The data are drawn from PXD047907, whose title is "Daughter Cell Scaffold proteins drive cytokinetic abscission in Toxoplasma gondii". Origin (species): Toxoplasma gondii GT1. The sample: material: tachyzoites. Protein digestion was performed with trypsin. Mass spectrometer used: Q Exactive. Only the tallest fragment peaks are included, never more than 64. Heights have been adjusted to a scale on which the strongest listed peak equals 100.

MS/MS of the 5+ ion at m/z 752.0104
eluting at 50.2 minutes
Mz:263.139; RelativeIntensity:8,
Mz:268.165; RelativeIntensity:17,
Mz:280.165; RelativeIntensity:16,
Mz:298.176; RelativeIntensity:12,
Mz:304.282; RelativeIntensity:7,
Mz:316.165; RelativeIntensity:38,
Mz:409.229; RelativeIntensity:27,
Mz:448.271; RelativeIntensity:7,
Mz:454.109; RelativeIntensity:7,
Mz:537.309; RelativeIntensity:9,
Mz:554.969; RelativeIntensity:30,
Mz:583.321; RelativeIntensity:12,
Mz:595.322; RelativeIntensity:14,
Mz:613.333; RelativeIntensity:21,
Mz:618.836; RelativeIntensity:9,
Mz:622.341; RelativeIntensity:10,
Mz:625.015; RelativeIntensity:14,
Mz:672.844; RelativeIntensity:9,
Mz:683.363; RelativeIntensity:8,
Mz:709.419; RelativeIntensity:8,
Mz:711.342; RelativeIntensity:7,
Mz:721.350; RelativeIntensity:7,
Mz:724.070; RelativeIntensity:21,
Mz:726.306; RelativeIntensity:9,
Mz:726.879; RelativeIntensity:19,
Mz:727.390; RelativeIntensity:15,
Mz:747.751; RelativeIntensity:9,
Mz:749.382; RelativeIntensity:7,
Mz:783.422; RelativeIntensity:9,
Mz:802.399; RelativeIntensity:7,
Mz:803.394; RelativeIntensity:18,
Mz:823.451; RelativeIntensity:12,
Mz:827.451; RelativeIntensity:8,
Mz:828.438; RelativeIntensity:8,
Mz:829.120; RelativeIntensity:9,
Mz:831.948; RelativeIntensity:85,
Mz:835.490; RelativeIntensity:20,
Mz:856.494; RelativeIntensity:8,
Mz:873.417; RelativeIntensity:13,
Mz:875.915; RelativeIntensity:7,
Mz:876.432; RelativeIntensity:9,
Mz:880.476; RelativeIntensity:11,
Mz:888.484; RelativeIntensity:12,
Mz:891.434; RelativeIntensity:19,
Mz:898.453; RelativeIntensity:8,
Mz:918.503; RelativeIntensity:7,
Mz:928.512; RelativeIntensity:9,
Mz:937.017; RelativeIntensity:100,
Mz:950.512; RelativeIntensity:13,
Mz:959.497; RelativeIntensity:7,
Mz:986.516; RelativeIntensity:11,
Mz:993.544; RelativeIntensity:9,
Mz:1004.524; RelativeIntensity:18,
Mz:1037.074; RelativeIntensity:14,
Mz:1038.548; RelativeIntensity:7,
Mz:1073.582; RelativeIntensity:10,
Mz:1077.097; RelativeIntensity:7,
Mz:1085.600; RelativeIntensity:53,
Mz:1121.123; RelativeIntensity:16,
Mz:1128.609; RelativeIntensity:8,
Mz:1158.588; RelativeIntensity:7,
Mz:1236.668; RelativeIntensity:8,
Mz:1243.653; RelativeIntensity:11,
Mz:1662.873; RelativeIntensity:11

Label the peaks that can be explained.
y3 +PHR	409.229
y8	835.490
y9 +D	950.512
y12 +TGK	1236.668
y12++	618.836
y13++ +E	683.363
y14++ +S	726.879
y15++ +L	783.422
y16 +P	1662.873
y16++	831.948
y16+++	554.969
y17++ +L	888.484
y18++ +P	937.017
y18+++	625.015
y19++ +L	993.544
y20++ +S	1037.074
y21++ +P	1085.600
y21+++	724.070
y22++ +A	1121.123
y22+++	747.751
y24+++ +PF	829.120
b2 +VY	263.139
b8	891.434
b9 +L	1004.524
b11 +PG	1158.588
y18-NH3++	928.512
y21-NH3++	1077.097
b7-H2O	802.399
b8-H2O	873.417
b9-H2O	986.516
internal LPG	268.165
internal PSL-H2O	280.165
internal PSL	298.176
internal PFA	316.165
internal PGLPFA	583.321
internal PFAPSL	613.333

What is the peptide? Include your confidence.
VYQATWAALPGLPFAPSLPLPLSETGKDGGALKPHR (very high, 99%)

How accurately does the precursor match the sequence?
Computed m/z 752.0113, giving -1.1 ppm error.

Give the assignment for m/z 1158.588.
That's b11 at m/z 1158.588, in other words the first 11 residues (VYQATWAALPG), charge 1+.

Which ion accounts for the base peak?
m/z: 937.017 | Ion: y18++ | Description: the last 18 residues (PLPLSETGKDGGALKPHR), charge 2+

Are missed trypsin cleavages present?
Total missed: 1 (after K27).